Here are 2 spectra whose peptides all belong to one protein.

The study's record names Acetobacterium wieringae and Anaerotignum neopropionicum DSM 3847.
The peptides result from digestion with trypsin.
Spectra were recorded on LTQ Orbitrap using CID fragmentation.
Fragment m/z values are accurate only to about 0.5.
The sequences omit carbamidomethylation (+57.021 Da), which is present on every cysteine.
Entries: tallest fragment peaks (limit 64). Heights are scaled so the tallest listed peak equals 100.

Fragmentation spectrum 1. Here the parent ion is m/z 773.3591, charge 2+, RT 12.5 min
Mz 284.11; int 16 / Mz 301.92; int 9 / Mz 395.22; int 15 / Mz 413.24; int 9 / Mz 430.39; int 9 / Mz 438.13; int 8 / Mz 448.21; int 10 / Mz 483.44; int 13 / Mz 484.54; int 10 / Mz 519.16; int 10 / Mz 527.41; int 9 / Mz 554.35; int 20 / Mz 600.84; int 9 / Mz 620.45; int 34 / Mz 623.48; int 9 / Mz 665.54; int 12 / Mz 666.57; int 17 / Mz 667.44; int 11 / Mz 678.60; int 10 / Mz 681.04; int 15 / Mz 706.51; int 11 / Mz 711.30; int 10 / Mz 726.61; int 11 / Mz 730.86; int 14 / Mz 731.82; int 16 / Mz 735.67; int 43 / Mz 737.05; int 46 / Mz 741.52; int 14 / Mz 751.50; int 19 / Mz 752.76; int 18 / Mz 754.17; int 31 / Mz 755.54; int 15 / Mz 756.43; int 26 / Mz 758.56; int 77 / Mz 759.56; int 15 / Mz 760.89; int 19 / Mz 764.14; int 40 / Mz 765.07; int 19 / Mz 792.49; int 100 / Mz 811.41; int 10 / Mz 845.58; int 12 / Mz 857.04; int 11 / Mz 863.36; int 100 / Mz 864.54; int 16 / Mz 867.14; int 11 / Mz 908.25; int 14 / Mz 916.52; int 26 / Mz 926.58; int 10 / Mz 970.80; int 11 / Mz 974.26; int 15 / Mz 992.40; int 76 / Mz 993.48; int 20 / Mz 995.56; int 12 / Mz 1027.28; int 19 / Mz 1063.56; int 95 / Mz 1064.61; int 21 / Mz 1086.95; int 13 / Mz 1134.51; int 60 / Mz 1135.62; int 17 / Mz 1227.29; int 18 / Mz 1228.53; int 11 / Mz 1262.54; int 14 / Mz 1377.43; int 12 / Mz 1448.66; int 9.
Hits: {"PADQAAEAGDTAEATK": "very strong"}
Marked peaks:
448.21: y4
519.16: y5
620.45: y6
735.67: y7
792.49: y8
863.36: y9
992.40: y10
1063.56: y11
1134.51: y12
1262.54: y13
1377.43: y14
1448.66: y15
284.11: b3
483.44: b5
554.35: b6
754.17: b8
811.41: b9
1027.28: b11
395.22: b4-NH3
908.25: b10-H2O
764.14: p-H2O²⁺
864.54: y9+i
993.48: y10+i
1064.61: y11+i
1135.62: y12+i

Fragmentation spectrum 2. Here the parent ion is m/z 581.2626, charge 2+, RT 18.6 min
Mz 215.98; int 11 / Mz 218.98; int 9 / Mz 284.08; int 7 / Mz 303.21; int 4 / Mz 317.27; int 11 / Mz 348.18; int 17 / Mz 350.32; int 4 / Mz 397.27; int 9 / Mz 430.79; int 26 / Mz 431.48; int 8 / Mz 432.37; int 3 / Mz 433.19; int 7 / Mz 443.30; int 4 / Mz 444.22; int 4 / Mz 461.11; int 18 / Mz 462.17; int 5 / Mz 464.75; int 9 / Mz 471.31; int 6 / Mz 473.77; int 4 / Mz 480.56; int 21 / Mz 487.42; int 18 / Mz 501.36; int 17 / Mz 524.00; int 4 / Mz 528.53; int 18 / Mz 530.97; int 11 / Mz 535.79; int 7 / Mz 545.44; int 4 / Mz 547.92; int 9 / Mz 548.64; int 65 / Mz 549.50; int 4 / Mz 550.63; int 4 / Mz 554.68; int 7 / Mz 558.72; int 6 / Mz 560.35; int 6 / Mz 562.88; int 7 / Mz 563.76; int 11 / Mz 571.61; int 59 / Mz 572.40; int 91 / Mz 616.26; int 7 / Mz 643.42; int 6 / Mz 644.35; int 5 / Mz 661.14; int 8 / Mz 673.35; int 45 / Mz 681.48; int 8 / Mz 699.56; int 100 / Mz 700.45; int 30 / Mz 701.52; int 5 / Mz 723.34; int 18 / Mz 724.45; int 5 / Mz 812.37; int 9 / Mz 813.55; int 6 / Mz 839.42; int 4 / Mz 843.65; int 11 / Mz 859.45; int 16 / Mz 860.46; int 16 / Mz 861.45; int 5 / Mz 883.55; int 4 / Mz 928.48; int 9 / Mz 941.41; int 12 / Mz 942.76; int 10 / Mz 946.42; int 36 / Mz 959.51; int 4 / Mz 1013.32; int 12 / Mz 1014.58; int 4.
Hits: {"TNSWGDPAGEK": "very strong"}
Marked peaks:
501.36: y5
616.26: y6
673.35: y7
859.45: y8
946.42: y9
473.77: y9²⁺
530.97: y10²⁺
215.98: b2
303.21: b3
928.48: y9-H2O
464.75: y9-H2O²⁺
471.31: b4-H2O
643.42: b6-H2O
812.37: b8-NH3
572.40: p-H2O²⁺
813.55: b8-NH3+i

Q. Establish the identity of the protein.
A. Purine-binding protein (CLNEO_05690, A0A136WJ53, Anaerotignum neopropionicum).

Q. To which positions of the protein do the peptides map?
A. PADQAAEAGDTAEATK (31-46), TNSWGDPAGEK (208-218).

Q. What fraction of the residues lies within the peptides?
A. 27 of 376 residues covered (7%).